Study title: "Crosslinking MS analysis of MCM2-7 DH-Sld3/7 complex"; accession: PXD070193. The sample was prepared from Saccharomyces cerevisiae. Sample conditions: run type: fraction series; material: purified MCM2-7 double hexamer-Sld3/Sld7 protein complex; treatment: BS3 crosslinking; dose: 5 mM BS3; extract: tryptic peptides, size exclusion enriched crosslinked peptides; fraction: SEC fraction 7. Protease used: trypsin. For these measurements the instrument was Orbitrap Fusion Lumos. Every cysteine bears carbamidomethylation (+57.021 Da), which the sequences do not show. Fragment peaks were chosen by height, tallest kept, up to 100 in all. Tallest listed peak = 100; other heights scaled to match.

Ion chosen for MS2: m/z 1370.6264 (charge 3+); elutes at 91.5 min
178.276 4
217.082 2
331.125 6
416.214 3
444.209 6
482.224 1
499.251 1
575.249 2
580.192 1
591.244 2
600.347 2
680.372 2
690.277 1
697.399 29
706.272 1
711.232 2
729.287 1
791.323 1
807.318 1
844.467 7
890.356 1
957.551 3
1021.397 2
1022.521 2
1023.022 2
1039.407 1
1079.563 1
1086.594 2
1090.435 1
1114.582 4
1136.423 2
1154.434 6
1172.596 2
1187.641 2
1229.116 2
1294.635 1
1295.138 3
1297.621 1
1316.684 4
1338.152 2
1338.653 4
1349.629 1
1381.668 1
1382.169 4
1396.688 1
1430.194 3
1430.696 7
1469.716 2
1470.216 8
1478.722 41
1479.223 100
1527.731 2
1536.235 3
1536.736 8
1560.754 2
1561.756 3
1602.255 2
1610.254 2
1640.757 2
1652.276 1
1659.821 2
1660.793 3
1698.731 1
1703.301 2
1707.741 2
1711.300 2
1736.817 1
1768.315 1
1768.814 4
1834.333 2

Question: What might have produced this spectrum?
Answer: SENLM[Oxidation]DTTMDPPSSMNDALREVVEDETELFPPNLTR (good, 85%); or SENLMDTTM[Oxidation]DPPSSMNDALREVVEDETELFPPNLTR (speculative, 15%)
The doubt is over which residue is modified.

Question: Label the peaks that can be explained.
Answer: 600.347 is y5+, 697.399 is y6+, 844.467 is y7+, 957.551 is y8+, 1086.594 is y9+, 1187.641 is y10+, 1316.684 is y11+, 1560.754 is y13+, 1659.821 is y14+, 1022.521 is y17++, 1114.582 is y19++, 1229.116 is y21++, 1294.635 is y22++, 1338.152 is y23++, 1381.668 is y24++, 1430.194 is y25++, 1478.722 is y26++, 1536.235 is y27++, 1652.276 is y29++, 217.082 is b2+, 331.125 is b3+, 444.209 is b4+, 591.244 is b5+, 706.272 is b6+, 807.318 is b7+, 1039.407 is b9+, 1154.434 is b10+, 680.372 is y6-NH3+, 1469.716 is y26-H2O++, 1470.216 is y26-NH3++, 1527.731 is y27-NH3++, 890.356 is b8-H2O+, 1021.397 is b9-H2O+, 1090.435 is b10-CH4SO+, 1136.423 is b10-H2O+, 1698.731 is b30-NH3++, 416.214 is a4+, 1023.022 is y17++ 13C, 1295.138 is y22++ 13C, 1338.653 is y23++ 13C, 1382.169 is y24++ 13C, 1430.696 is y25++ 13C, 1479.223 is y26++ 13C, 1536.736 is y27++ 13C, 1561.756 is y13+ 13C

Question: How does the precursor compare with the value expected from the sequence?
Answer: The theoretical value, m/z 1370.6257, yields a relative error of +0.5 ppm.

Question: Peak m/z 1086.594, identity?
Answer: The identity of the m/z 1086.594 peak is y9+: the last 9 residues (ELFPPNLTR), charge 1+.

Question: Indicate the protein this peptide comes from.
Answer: DNA replication licensing factor MCM7 (MCM7, P38132), residues 163 to 198.